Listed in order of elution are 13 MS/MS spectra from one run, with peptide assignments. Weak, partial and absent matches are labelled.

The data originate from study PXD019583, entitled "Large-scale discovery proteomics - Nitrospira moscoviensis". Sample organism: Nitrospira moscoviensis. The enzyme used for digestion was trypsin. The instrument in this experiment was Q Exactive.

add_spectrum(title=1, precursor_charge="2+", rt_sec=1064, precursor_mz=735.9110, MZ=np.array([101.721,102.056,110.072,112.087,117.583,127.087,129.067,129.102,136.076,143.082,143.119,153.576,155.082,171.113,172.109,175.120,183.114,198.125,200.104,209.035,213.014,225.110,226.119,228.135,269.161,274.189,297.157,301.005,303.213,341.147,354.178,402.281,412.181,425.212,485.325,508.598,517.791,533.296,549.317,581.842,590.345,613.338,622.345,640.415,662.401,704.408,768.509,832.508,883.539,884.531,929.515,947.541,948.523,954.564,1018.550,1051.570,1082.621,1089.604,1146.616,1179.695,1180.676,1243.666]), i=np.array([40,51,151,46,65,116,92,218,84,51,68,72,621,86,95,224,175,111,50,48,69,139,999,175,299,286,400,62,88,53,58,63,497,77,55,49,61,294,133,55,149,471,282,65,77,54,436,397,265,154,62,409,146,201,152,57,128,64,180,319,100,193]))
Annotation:
ion	m/z
y(2) +RK	303.21
y(3) +V	402.28
y(4) +M(ox)	549.32
y(5) +I	662.40
y(7) +GL	832.51
y(8) +N(deam)	947.54
y(10) +AA	1089.60
y(11) +G	1146.62
y(12) +P	1243.67
y(12)^2+	622.35
b(2) +GA	129.07
b(3) +V	228.14
y(1)-18	129.10
y(7)-64	768.51
y(8)-64	883.54
y(12)-64^2+	590.35
int GAA	200.10
int PGA	226.12
int PGAA	297.16
int PGAAN(deam)	412.18
immonium R-17	112.09
Match: GAVPGAAN(deam)GLIM(ox)VRK (confidence 0.99)
Mods: deamidation on N8 and oxidation on M12; Monoisotopic mass: 1469.8024 Da; Precursor mass error: +3.4 ppm; Cleavages seen: 10 of 14; Protein: Large ribosomal subunit protein uL3 (rplC, A0A0K2G9U3); Position in protein: 188-202; Neutral mass: 1469.807 Da

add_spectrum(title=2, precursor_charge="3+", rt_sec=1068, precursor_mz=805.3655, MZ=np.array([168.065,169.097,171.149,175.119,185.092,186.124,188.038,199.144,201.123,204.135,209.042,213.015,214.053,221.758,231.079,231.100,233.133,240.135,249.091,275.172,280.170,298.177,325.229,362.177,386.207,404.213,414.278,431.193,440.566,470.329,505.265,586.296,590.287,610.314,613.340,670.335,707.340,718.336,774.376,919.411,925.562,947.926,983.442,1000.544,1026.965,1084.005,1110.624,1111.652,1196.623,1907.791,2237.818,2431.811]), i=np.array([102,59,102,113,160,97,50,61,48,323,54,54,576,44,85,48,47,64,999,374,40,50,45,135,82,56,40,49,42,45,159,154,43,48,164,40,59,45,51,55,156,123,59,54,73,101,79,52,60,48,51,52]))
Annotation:
ion	m/z
y(2) +GK	204.14
y(3) +A	275.17
y(4) +E	404.21
y(5) +T	505.27
y(17)^2+	919.41
y(18)^2+ +G	947.93
y(19)^2+ +A	983.44
y(20)^2+ +S	1026.97
b(2) +TM(ox)	249.09
b(3) +I	362.18
y(2)-18	186.12
y(4)-18	386.21
y(13)-18^2+	707.34
b(2)-64	185.09
b(2)-18	231.08
b(3)-64	298.18
b(4)-18	431.19
b(15)-18^2+	774.38
int IS	201.12
int TE	231.10
Match: TM(ox)ISAGGYADTRPVES(fo)NDTEAGK (confidence 0.20); alternatively TM(ox)ISAGGYADT(fo)RPVESNDTEAGK (confidence 0.15)
Localization is not certain.
Neutral mass: 2413.075 Da

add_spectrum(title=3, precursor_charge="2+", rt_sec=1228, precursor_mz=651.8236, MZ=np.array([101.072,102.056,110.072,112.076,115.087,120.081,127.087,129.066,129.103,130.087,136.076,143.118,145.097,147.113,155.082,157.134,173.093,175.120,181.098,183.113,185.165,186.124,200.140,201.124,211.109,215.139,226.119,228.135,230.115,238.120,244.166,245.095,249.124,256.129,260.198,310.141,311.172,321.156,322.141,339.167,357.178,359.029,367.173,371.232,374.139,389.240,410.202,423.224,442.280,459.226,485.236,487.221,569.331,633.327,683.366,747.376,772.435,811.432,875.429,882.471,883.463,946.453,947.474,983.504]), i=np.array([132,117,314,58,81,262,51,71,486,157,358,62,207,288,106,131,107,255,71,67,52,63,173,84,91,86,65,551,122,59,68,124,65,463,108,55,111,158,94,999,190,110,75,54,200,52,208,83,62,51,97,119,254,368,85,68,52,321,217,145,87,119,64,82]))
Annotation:
ion	m/z
y(1) +K	147.11
y(2) +I	260.20
y(3) +E	389.24
y(5) +PM(ox)	633.33
y(6) +N	747.38
y(8) +GA	875.43
b(2) +(fo)-NI	256.13
b(3) +T	357.18
b(5) +AG	485.24
y(1)-18	129.10
y(1)-17	130.09
y(3)-18	371.23
y(5)-64	569.33
y(8)-64	811.43
y(9)-64	882.47
b(2)-18	238.12
b(3)-18	339.17
b(4)-18	410.20
a(2)	228.14
int TAG	230.12
int PM(ox)E	374.14
int PM(ox)EI	487.22
immonium E	102.06
Match: (fo)-NITAGANPM(ox)EIK (confidence 0.85)
Mods: formylation on the N-terminus and oxidation on M9; Monoisotopic mass: 1301.6286 Da; Precursor mass error: +3.1 ppm; Cleavages seen: 9 of 11; Protein: Chaperonin GroEL (groEL, A0A0K2G9S5); Position in protein: 105-116; Neutral mass: 1301.633 Da

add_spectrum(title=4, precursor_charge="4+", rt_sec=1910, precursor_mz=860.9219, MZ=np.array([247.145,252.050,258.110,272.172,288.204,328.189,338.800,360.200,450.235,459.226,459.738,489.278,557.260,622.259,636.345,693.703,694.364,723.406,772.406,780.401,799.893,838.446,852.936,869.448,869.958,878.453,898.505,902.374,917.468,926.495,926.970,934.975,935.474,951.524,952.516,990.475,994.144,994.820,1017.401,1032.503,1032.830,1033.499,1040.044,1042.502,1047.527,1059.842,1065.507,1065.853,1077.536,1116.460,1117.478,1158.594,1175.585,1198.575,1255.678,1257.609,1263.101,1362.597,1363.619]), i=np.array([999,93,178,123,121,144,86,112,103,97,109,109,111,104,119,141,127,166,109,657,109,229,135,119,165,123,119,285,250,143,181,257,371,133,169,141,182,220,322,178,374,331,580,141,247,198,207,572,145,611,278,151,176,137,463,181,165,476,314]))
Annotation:
ion	m/z
y(2) +LR	288.20
y(4) +NS	489.28
y(5) +F	636.35
y(7) +GS	780.40
y(8) +H	917.47
y(8)^2+	459.23
y(11) +PNE	1257.61
y(16)^2+	934.98
y(18)^2+ +PL	1040.04
y(18)^3+	693.70
y(25)^3+	994.14
y(26)^3+ +N(deam)	1032.50
y(27)^3+ +V	1065.51
b(2) +FV	247.15
b(11)	1362.60
y(8)-18^2+	450.24
y(15)-17^2+	869.45
int PNEHGS	622.26
y(16)^2+ isotope	935.47
y(26)^3+ isotope	1032.83
Match: FVVN(deam)GERWEEDPLNLERVPNEHGSFNSLR (confidence 0.80)
Neutral mass: 3439.658 Da

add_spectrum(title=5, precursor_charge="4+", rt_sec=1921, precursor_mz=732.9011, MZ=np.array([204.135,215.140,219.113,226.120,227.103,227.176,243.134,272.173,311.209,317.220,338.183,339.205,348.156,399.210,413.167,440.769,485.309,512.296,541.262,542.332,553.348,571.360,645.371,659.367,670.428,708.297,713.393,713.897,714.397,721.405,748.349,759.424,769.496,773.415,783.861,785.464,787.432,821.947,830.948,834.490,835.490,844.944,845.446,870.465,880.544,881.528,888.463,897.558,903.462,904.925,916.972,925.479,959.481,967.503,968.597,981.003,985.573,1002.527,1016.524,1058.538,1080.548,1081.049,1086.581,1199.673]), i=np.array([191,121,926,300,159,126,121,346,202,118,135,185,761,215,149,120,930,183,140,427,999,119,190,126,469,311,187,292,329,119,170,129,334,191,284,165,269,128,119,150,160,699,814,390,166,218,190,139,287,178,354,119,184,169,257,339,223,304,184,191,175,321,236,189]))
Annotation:
ion	m/z
y(3) +GLK	317.22
y(5) +PA	485.31
y(6) +K(cam)	670.43
y(7) +V	769.50
y(8) +Q	897.56
y(9) +A	968.60
b(6)	713.39
b(9) +MVD	1058.54
b(12)^2+ +RVL	713.90
b(13)^2+ +F	787.43
b(14)^2+ +D	844.94
b(15)^2+ +S	888.46
b(16)^2+ +G	916.97
b(17)^2+ +Q	981.00
b(18)^2+ +A	1016.52
b(19)^2+ +Q	1080.55
y(8)-17^2+	440.77
int PAG	226.12
int PAGL	339.21
b(12)^2+ isotope	714.40
b(14)^2+ isotope	845.45
b(19)^2+ isotope	1081.05
Match: DRLTINMVDRVLFDSGQAQVK(cam)PAGLK (confidence 0.60); alternatively DRLTINMVDRVLFDSGQAQVKPAGLK(cam) (confidence 0.15)
Localization is not certain.
Neutral mass: 2927.575 Da

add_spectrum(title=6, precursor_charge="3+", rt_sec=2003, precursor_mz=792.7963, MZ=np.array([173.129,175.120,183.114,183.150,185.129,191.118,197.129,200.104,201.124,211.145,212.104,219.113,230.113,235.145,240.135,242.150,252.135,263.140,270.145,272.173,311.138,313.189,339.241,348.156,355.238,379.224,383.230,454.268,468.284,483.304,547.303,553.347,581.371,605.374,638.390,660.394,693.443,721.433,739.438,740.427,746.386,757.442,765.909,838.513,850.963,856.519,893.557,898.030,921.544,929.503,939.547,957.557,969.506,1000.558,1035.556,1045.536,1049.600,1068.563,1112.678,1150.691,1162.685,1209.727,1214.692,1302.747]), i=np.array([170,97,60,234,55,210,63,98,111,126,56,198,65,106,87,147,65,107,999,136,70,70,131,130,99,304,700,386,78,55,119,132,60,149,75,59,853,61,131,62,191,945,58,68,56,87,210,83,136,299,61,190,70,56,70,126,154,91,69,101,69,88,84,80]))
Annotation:
ion	m/z
y(1) +R	175.12
y(2) +P	272.17
y(4) +KM(ox)	547.30
y(5) +I	660.39
y(6) +P	757.44
y(6)^2+	379.22
y(7) +V	856.52
y(8) +T	957.56
y(11) +GTV	1214.69
y(16)^2+	898.03
b(2) +(fo)-IQ	270.15
b(3) +L	383.23
b(4) +A	454.27
b(9)	1049.60
b(10) +L	1162.69
y(4)-64	483.30
y(6)-64	693.44
y(8)-64	893.56
y(8)-18	939.55
y(11)-64	1150.69
b(2)-18	252.14
b(12)-18	1302.75
a(2)	242.15
a(3)	355.24
int TV-28	173.13
int TV-18	183.11
int PI-28	183.15
int LA	185.13
int VP	197.13
int AQ	200.10
int TV	201.12
int PI	211.15
int QLA	313.19
int PIK	339.24
int PIKE	468.28
int PIKEL	581.37
int PIKELG	638.39
Match: (fo)-IQLAQPIKELGTVTVPIKM(ox)PR (confidence 0.90)
Mods: formylation on the N-terminus and oxidation on M19; Monoisotopic mass: 2375.3610 Da; Precursor mass error: +2.5 ppm; Cleavages seen: 13 of 20; Protein: Large ribosomal subunit protein bL9 (rplI, A0A0K2G6G8); Position in protein: 114-134; Neutral mass: 2375.367 Da

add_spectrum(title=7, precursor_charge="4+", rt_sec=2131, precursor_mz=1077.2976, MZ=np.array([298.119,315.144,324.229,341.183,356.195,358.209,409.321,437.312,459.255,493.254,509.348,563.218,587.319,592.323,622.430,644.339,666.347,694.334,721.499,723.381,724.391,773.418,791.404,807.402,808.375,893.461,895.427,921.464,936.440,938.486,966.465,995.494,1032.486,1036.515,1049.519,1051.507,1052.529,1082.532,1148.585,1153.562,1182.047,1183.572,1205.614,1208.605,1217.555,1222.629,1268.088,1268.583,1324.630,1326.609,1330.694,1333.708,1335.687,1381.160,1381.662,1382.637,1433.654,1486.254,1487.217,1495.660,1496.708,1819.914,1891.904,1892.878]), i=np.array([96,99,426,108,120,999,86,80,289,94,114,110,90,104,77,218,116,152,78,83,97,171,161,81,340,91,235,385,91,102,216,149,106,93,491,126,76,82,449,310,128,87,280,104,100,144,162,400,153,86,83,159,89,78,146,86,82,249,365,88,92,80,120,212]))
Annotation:
ion	m/z
y(3) +PNK	358.21
y(4) +T	459.26
y(6) +GA	587.32
y(7) +G	644.34
y(8) +F	791.40
y(9) +F	938.49
y(10) +G	995.49
y(11) +S	1082.53
y(12) +A	1153.56
y(13) +D	1268.58
y(22)^2+	1182.05
y(23)^2+ +A	1217.56
y(24)^2+ +T	1268.09
y(25)^2+ +L	1324.63
y(26)^2+ +L	1381.16
y(28)^2+ +PL	1486.25
b(5)	694.33
b(6) +N	808.38
b(7) +I	921.46
b(8) +Q	1049.52
b(9) +V	1148.59
b(10) +G	1205.61
b(11) +K	1333.71
y(3)-17	341.18
b(8)-17	1032.49
a(7)	893.46
int WQ	315.14
int PLL	324.23
int NIQ	356.20
int PLLL	437.31
int QHNI	493.25
y(26)^2+ isotope	1381.66
Match: LEWQHNIQVGKPLLLTAGYQFREEQGDASGFFGGATPNK selected as M+2 (confidence 0.99)
Mods: none; Monoisotopic mass: 4303.1451 Da; Cleavages seen: 22 of 38; Protein: Putative Vitamin B12 transporter BtuB (NITMOv2_1830, A0A0K2GBC1); Position in protein: 356-394; Neutral mass: 4305.161 Da (M+2 peak)

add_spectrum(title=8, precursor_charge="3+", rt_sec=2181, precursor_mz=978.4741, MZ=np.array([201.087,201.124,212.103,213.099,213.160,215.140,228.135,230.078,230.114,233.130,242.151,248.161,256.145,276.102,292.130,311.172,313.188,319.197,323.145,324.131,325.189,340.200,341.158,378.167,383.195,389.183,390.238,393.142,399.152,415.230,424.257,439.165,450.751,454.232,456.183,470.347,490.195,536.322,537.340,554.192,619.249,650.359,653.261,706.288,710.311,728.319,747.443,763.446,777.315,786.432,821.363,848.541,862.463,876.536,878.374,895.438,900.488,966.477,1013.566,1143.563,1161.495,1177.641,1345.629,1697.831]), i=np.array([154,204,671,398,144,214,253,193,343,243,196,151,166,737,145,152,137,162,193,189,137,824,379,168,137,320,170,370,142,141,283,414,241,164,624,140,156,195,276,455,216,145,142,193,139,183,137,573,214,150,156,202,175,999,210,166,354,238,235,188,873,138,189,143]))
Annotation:
ion	m/z
y(2) +GH	213.10
y(3) +Q	341.16
y(4) +N(deam)	456.18
y(5) +Y	619.25
y(7) +AS	777.32
y(8) +T	878.37
y(10) +PW	1161.50
y(16)	1697.83
b(2) +M(ox)Q	276.10
b(3) +Y	439.17
b(4) +D	554.19
b(5) +V	653.26
y(3)-18	323.15
y(3)-17	324.13
b(2)-64	212.10
b(4)-64	490.20
int GGL	228.14
int PVGG	311.17
int IPGG	325.19
int PGGK	340.20
int YDV	378.17
int PVGGL	424.26
int PGGKPV	536.32
int PVGGLI	537.34
Match: M(ox)QYDVMIPGGKPVGGLIPWTASYN(deam)QGH (confidence 0.99)
Mods: oxidation on M1 and deamidation on N24; Monoisotopic mass: 2932.3888 Da; Precursor mass error: +4.0 ppm; Cleavages seen: 12 of 26; Protein: Uncharacterized protein (NITMOv2_4475, A0A0K2GIZ3); Position in protein: 192-218; Neutral mass: 2932.400 Da

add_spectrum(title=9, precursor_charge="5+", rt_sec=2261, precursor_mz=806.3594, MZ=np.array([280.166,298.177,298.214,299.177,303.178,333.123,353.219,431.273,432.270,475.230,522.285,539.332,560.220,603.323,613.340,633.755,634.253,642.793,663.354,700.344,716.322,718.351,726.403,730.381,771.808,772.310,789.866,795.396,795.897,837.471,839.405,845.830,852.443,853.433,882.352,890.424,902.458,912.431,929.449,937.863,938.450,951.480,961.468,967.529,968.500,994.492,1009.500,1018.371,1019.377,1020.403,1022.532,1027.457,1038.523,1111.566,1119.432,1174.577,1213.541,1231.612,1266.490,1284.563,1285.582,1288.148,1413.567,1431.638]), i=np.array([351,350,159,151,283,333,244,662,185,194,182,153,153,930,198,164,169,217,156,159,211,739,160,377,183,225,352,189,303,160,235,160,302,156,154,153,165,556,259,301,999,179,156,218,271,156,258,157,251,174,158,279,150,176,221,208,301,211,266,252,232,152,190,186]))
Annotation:
ion	m/z
y(4)	431.27
y(6) +GD	603.32
y(7) +N(deam)	718.35
y(9) +GH	912.43
y(10) +D	1027.46
y(11) +W	1213.54
y(12) +A	1284.56
y(12)^2+	642.79
y(13) +F	1431.64
y(13)^2+	716.32
y(14)^2+ +F	789.87
y(15)^2+ +V	839.41
y(17)^2+ +PT	938.45
b(8)	1018.37
b(9) +T	1119.43
b(9)^2+	560.22
b(10) +F	1266.49
b(10)^2+	633.76
b(11) +F	1413.57
b(12)^2+ +E	771.81
b(15)^2+ +M(ox)GQ	937.86
b(16)^2+ +Y	1019.38
y(7)-18	700.34
y(17)-18^2+	929.45
int PTV-18	280.17
int PTV	298.18
int M(ox)GQ	333.12
int PTVFFA	663.35
b(10)^2+ isotope	634.25
b(12)^2+ isotope	772.31
Match: KDHDYDEDTFFEM(ox)GQYIPTVFFAWDGHN(deam)GDAGRK selected as M+2 (confidence 0.90)
Mods: oxidation on M13 and deamidation on N28; Monoisotopic mass: 4024.7275 Da; Cleavages seen: 18 of 33; Protein: Putative Nitrite oxidoreductase, cytochrome c containing membrane subunit (NITMOv2_3640, A0A0K2GHE3); Position in protein: 508-541; Neutral mass: 4026.761 Da (M+2 peak)

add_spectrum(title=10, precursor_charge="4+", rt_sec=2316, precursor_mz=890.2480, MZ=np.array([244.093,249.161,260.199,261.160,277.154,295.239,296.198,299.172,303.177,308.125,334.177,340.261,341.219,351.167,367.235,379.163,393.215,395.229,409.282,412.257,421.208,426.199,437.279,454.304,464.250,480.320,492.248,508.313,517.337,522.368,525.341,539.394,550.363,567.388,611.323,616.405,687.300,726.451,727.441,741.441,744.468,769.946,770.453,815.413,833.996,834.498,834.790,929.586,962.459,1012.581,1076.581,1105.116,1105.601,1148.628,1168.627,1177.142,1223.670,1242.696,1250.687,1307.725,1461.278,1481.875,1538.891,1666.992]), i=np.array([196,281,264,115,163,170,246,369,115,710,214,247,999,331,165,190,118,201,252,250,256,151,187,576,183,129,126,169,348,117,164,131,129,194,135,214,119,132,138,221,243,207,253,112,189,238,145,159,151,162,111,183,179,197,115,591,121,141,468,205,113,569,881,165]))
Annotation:
ion	m/z
y(2) +LK	260.20
y(5) +GSI	517.34
y(6) +V	616.41
y(7) +Q	744.47
y(8) +K(cam)	929.59
y(15)	1538.89
y(15)^2+	769.95
y(16) +K	1666.99
y(16)^2+	834.00
y(21)^2+	1105.12
y(22)^2+ +S	1148.63
y(23)^2+ +G	1177.14
y(24)^2+ +F	1250.69
b(3) +LLI	340.26
b(4) +N	454.30
b(5) +L	567.39
y(7)-18	726.45
y(7)-17	727.44
y(23)-17^2+	1168.63
b(4)-17	437.28
b(5)-17	550.36
a(5)	539.39
int NLA	299.17
int SGY	308.13
int GYL	334.18
int LIN	341.22
int ASGY	379.16
int INLA	412.26
int SGYL	421.21
int PAGAE	426.20
y(15)^2+ isotope	770.45
y(16)^2+ isotope	834.50
Match: LLINLASGYLFGSGEDQLKPAGAEALK(cam)QVGSILK (confidence 0.35)
Neutral mass: 3556.963 Da

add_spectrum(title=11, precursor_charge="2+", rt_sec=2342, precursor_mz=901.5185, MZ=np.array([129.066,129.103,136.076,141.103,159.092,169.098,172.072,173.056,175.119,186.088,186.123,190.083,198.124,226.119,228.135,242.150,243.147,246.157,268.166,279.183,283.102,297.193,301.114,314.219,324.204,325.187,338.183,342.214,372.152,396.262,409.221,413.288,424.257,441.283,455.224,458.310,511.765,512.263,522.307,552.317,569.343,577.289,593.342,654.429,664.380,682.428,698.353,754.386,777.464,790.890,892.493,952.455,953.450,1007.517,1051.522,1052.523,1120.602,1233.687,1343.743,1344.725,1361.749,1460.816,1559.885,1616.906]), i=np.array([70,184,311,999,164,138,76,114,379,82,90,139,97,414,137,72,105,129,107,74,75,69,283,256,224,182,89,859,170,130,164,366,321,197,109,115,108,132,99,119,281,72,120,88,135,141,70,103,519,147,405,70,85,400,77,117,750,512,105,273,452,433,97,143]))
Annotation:
ion	m/z
y(1) +R	175.12
y(2) +Y	338.18
y(3) +A	409.22
y(4) +L	522.31
y(5) +A	593.34
y(6) +A	664.38
y(7) +L	777.46
y(8) +D	892.49
y(9) +D	1007.52
y(10) +L	1120.60
y(11) +I	1233.69
y(12) +Q	1361.75
y(13) +V	1460.82
y(14) +V	1559.89
y(15) +G	1616.91
b(1) +(cam)-K	186.12
b(2) +G	243.15
b(3) +V	342.21
b(4) +V	441.28
b(5) +Q	569.34
b(6) +I	682.43
y(12)-18	1343.74
y(12)-17	1344.73
b(2)-17	226.12
b(3)-18	324.20
b(3)-17	325.19
b(4)-17	424.26
b(5)-17	552.32
a(3)	314.22
a(4)	413.29
a(6)	654.43
int VQ	228.14
int QI	242.15
immonium Y	136.08
Match: (cam)-KGVVQILDDLAALAYR (confidence 0.80); alternatively K(cam)GVVQILDDLAALAYR (confidence 0.10)
Localization is not certain.
Protein: Viral histone-like protein (hupB, A0A0K2GIF8); Position in protein: 23-38; Neutral mass: 1801.022 Da

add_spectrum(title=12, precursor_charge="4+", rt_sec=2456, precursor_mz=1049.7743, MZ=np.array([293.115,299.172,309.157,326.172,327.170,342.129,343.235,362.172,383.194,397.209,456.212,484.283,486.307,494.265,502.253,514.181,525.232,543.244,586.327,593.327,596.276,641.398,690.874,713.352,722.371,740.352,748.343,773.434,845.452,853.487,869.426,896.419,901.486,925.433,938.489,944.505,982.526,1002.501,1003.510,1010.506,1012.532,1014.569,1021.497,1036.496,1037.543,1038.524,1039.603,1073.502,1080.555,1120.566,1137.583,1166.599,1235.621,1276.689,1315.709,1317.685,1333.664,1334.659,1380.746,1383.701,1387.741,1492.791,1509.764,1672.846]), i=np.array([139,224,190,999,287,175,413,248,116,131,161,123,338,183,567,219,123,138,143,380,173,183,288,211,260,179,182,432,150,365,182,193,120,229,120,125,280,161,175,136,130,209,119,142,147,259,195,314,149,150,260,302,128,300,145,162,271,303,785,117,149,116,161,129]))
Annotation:
ion	m/z
y(3) +VPK	343.24
y(6) +NAL	641.40
y(10)	1039.60
y(13) +PDE	1380.75
y(13)^2+	690.87
y(14) +E	1509.76
y(15) +Y	1672.85
b(5)	586.33
b(8) +PAV	853.49
b(9) +E	982.53
b(12) +FGM(ox)	1333.66
y(19)-17^2+	1038.52
int LNA	299.17
int PID	326.17
int EPD	342.13
int DPAV	383.19
int IDPA	397.21
int PQTE	456.21
int PIDPA	494.27
int PDEGD	514.18
int PQTES	543.24
int PIDPAV	593.33
b(12) isotope	1334.66
Match: LFPIDPAVEFGM(ox)PQTESAVGGSYLYEPDEGDLLNALVPK selected as M+1 (confidence 0.90)
Mods: oxidation on M12; Monoisotopic mass: 4194.0395 Da; Cleavages seen: 10 of 38; Protein: ATP synthase gamma chain (atpG, A0A0K2G6Y5); Position in protein: 188-226; Neutral mass: 4195.068 Da (M+1 peak)

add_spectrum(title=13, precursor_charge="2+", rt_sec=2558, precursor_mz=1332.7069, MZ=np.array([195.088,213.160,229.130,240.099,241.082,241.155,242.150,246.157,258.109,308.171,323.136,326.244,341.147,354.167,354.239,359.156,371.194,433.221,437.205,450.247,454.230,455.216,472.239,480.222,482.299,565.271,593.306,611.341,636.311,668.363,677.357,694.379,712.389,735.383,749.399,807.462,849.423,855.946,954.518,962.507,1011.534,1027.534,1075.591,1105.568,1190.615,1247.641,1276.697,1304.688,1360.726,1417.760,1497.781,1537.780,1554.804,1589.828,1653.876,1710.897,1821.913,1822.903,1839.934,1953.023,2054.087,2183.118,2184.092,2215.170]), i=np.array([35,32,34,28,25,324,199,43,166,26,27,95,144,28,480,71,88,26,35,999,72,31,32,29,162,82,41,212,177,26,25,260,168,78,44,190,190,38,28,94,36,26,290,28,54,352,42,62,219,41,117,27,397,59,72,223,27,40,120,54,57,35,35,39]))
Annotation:
ion	m/z
y(2) +AR	246.16
y(4) +GF	450.25
y(5) +D	565.27
y(6) +A	636.31
y(7) +V	735.38
y(8) +N	849.42
y(9) +I	962.51
y(10) +L	1075.59
y(11) +D	1190.62
y(12) +G	1247.64
y(13) +L	1360.73
y(14) +H	1497.78
y(14)^2+	749.40
y(15) +G	1554.80
y(16) +V	1653.88
y(17) +G	1710.90
y(17)^2+	855.95
y(18) +E	1839.93
y(19) +L	1953.02
y(20) +T	2054.09
y(20)^2+	1027.53
y(21) +E	2183.12
b(2) +(fo)-VI	241.16
b(3) +L	354.24
b(4) +Q	482.30
b(5) +E	611.34
b(6) +T	712.39
b(8) +LE	954.52
b(9) +G	1011.53
b(12) +VGH	1304.69
b(13) +L	1417.76
b(15) +GD	1589.83
b(21)	2215.17
y(2)-17	229.13
y(4)-17	433.22
y(15)-17	1537.78
y(18)-18	1821.91
y(18)-17	1822.90
b(6)-18	694.38
b(7)-18	807.46
a(2)	213.16
a(3)	326.24
a(12)	1276.70
int GH	195.09
int QE-18	240.10
int LQ	242.15
int QE	258.11
int GHL	308.17
int QET-18	341.15
int QET	359.16
int LQE	371.19
int LQET	472.24
Match: (fo)-VILQETLEGVGHLGDLINVADGFAR (confidence 0.90)
Mods: formylation on the N-terminus; Monoisotopic mass: 2663.3919 Da; Precursor mass error: +2.8 ppm; Cleavages seen: 21 of 24; Protein: Large ribosomal subunit protein bL9 (rplI, A0A0K2G6G8); Position in protein: 3-27; Neutral mass: 2663.399 Da